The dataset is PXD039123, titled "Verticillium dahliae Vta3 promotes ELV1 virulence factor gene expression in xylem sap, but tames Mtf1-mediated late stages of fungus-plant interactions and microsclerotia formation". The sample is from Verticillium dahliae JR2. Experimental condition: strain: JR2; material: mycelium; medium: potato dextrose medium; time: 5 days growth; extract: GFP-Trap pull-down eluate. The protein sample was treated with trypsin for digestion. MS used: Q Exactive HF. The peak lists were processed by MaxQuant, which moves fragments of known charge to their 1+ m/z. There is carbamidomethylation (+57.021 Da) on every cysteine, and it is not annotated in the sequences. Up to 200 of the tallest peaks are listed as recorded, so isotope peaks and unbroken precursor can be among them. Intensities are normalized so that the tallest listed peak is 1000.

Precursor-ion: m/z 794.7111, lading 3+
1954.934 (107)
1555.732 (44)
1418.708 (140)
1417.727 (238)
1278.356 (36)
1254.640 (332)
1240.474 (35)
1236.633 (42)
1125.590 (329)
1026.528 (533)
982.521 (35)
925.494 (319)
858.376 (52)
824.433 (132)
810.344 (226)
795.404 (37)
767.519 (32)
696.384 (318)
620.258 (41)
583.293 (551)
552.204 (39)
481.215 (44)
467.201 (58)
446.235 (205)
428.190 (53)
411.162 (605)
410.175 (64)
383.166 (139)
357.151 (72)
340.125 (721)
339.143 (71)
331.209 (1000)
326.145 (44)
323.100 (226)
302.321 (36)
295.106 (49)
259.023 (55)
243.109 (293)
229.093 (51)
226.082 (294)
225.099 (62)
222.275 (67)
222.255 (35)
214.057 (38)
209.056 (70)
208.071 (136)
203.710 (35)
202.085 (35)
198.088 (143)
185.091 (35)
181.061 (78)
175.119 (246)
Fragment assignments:
y_1	175.119
y_3	331.209
y_4	446.235
y_5	583.293
y_6	696.384
y_7	824.433
y_8	925.494
y_9	1026.528
y_10	1125.590
y_11	1254.640
y_12	1417.727
y_17	1954.934
b_2	243.109
b_3	357.151
b_4	428.190
y_11-H2O	1236.633
b_2-H2O	225.099
b_2-NH3	226.082
b_3-H2O	339.143
b_3-NH3	340.125
b_4-H2O	410.175
b_4-NH3	411.162
b_5-H2O	481.215
b_8-H2O	810.344
b_11-NH3	1240.474
b_11-H2O(2+)	620.258
internal NN	229.093
internal SNQH	467.201
Rank 1: QNNAASNQHYEVTTQLHDGVR (0.99)
Chemical formula: C98H152N34O36
Theoretical neutral mass: 2381.1108 Da
Matched intensity: 81%
Bonds covered: 14 of 20
Protein match: Uncharacterized protein (BJF96_g7223, A0A2J8DZ79)
Location: 157-177
Precursor neutral mass: 2381.111 Da
Order not shown by the fragments: Q1-N2, A5-H9, G19-V20